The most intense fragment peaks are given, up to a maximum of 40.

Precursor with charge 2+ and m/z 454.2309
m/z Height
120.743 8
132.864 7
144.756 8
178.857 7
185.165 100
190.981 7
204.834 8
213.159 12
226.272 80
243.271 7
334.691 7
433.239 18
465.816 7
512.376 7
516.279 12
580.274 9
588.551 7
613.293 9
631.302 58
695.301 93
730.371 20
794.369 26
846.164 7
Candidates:
- LVDM[+15.9949]SQAK: confident, 99%
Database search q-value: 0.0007
Protein: Uncharacterized protein (CHLRE_16g680000v5, A8J3U9)
Species: Chlamydomonas reinhardtii
Order taken from the database: S5-K8
Fragment annotation:
433.24 → y4
580.27 → y5
695.30 → y6
794.37 → y7
213.16 → b2
516.28 → y5-CH4SO
631.30 → y6-CH4SO
730.37 → y7-CH4SO
185.17 → a2

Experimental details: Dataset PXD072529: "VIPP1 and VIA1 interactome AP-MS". Organisms in this study: Synechocystis sp. PCC 6803 and Chlamydomonas reinhardtii. The proteins underwent trypsin digestion. Frag. method: HCD.